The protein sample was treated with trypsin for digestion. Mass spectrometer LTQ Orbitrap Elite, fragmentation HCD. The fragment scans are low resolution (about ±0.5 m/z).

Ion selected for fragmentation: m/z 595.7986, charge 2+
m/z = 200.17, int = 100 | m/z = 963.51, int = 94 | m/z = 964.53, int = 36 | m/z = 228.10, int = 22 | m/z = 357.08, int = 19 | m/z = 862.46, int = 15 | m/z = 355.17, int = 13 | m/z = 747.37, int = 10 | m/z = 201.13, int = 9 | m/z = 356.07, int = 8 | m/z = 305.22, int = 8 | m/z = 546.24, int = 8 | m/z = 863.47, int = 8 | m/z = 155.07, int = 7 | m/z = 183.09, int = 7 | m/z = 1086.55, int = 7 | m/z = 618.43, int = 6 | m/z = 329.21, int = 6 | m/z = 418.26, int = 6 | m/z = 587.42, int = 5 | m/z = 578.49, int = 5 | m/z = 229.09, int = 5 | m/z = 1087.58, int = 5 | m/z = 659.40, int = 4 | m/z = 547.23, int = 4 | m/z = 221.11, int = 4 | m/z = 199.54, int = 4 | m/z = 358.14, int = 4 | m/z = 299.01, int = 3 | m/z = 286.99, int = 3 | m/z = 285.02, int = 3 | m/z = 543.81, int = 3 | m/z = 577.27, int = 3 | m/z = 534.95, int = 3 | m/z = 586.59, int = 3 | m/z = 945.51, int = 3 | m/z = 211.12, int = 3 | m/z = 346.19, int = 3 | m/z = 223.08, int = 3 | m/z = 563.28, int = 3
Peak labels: 305.22 y3; 418.26 y4; 618.43 y6; 747.37 y7; 862.46 y8; 963.51 y9; 228.10 b2; 329.21 b3; 211.12 b2-NH3; 200.17 a2; 863.47 y8 M+1; 964.53 y9 M+1
What it could be: {"NITDEAEISAK": "99%"}
Formula: C49H83N13O21